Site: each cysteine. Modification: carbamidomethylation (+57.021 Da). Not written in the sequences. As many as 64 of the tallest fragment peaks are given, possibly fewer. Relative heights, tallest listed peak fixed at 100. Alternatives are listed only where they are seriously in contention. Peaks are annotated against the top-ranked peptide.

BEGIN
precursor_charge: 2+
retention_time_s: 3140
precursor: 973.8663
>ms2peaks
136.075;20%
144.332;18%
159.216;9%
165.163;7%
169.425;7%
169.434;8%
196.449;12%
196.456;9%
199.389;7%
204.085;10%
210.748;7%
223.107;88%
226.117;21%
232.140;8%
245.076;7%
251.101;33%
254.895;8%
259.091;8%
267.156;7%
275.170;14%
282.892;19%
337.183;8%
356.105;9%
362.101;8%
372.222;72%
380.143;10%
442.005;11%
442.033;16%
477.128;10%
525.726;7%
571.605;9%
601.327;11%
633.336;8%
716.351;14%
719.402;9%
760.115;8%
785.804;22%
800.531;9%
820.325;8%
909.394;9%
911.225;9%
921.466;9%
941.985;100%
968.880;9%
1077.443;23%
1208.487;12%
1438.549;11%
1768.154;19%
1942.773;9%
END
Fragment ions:
275.17 y2+
372.22 y3+
601.33 y5+
716.35 y6+
1077.44 y9+
1208.49 y10+
1438.55 y12+
251.10 b2+
380.14 b3+
223.11 a2+
362.10 int DDM
477.13 int DDMD
136.08 imm(Y)
Assignment: SYEEDDMDDMDTQPQK (very high)
Modified residues: none; Calculated mass: 1945.7194 Da; Explained intensity: 41%; Bond coverage: 9 of 15; Measured neutral mass: 1945.718 Da

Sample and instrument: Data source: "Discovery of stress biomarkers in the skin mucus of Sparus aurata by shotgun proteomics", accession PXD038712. The specimen is from Sparus aurata. Experimental condition: material: skin mucus; treatment: hypoxia. The peptides result from digestion with trypsin. The mass spectrometer used for acquisition was Q Exactive.